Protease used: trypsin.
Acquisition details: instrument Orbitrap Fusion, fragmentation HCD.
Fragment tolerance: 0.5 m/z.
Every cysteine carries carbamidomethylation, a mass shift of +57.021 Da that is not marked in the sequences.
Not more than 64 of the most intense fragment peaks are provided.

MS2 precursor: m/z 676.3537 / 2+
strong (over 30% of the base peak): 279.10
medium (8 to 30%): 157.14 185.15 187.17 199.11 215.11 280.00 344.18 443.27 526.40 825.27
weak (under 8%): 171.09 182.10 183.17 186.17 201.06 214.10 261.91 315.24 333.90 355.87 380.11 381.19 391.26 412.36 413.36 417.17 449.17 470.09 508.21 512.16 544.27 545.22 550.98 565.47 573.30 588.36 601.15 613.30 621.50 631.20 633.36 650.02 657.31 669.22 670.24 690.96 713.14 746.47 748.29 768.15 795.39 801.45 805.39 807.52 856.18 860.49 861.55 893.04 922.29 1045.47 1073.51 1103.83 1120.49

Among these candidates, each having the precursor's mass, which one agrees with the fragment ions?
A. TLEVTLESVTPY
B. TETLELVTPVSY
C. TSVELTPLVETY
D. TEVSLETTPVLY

Option: A; peptide: TLEVTLESVTPY. Matching the b and y ions to the spectrum gives 9 for A, 1 for B, 4 for C and 3 for D.

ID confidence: firm, 99%
Fragment ions:
ion	m/z
y(1)	182.10
a(2)	187.17
b(2)	215.11
y(2)	279.10
b(3)	344.18
y(3)	380.11
b(4)	443.27
b(5)-H2O	526.40
b(5)	544.27
b(6)	657.31
b(10)	1073.51